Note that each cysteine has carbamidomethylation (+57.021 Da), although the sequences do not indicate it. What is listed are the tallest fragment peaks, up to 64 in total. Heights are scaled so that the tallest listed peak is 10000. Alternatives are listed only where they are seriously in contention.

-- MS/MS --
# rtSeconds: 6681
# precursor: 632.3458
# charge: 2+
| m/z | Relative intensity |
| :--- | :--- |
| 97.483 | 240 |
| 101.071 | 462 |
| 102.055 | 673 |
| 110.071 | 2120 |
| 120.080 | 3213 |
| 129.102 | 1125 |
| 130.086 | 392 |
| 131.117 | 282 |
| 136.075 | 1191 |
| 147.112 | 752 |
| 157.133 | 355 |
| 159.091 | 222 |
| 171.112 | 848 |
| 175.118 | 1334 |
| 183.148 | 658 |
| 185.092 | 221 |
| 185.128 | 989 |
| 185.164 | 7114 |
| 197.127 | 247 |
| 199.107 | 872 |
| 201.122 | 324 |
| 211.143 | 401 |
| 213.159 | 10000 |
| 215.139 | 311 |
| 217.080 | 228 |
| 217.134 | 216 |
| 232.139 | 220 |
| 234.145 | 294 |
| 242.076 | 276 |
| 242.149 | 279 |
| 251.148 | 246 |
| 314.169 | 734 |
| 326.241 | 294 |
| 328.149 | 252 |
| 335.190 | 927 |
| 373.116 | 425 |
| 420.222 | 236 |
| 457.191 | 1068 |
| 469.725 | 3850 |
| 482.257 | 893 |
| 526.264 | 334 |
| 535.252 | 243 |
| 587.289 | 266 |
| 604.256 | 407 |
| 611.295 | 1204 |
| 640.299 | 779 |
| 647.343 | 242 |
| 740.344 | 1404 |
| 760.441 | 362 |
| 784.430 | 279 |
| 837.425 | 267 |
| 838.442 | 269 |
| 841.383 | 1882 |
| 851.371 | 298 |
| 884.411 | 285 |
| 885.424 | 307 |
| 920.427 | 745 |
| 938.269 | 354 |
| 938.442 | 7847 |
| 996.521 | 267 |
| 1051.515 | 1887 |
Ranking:
* LVLPTEEFTSK [firm]
Molecular formula: C58H94N12O19
Error: +1.0 ppm
Share of listed intensity explained: 76%
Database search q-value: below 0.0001
Protein match: von Willebrand factor A domain-containing protein 8 (Vwa8, Q8CC88)
Location: 1204-1214
Neutral mass: 1262.677 Da
Order not shown by the fragments: L1-V2
Matched peaks: 102.055 (immonium E); 120.080 (immonium F); 129.102 (y1-H2O); 130.086 (y1-NH3); 147.112 (y1); 171.112 (int. PT-CO); 183.148 (int. LP-CO); 185.164 (a2); 199.107 (int. PT); 211.143 (int. LP); 213.159 (b2); 234.145 (y2); 326.241 (b3); 328.149 (int. PTE); 335.190 (y3); 457.191 (int. PTEE); 469.725 (y8++); 482.257 (y4); 526.264 (y9++); 604.256 (int. PTEEF); 611.295 (y5); 740.344 (y6); 841.383 (y7); 920.427 (y8-H2O); 938.442 (y8); 1051.515 (y9)

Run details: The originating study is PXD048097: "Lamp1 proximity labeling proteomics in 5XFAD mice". The biological material was derived from Mus musculus. Proteins were proteolysed with trypsin. The mass spectrometer used was Q Exactive, with HCD as the fragmentation method.